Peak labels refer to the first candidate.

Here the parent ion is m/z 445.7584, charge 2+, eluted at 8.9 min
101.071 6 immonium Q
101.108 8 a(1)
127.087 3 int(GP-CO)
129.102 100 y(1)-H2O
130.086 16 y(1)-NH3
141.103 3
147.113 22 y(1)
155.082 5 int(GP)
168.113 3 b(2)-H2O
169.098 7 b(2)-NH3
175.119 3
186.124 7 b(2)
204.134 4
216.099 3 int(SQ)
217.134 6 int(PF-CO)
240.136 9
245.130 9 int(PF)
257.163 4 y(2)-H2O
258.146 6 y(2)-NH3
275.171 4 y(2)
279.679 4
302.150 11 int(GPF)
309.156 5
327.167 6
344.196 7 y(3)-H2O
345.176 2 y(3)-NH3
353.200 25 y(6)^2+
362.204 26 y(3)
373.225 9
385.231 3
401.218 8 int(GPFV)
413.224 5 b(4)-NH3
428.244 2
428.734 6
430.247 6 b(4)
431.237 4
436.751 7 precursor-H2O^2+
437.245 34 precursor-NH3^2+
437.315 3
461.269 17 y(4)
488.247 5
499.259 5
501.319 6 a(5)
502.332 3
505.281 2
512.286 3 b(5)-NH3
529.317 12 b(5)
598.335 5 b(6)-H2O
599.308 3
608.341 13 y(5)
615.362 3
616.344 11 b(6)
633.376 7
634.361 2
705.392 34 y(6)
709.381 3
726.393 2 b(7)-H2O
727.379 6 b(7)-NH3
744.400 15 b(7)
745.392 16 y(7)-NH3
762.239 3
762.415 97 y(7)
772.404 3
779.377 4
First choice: KGPFVSQK [near certain]
Mods: none; Bonds covered: 7 of 7; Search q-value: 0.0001; Protein match: Small ribosomal subunit protein uS19 (rpsS, B2UMT6); Residues: 7-14; Organism: Akkermansia muciniphila; Observed mass: 889.502 Da

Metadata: Sample source (organism): Akkermansia muciniphila ATCC BAA-835. Sample details: strain: MucT (ATCC BAA-835); material: cells; medium: basal medium; treatment: vehicle control; time: 12 h. Peptides were generated by digestion with trypsin. Note that the data were acquired on Orbitrap Exploris 480 with HCD fragmentation.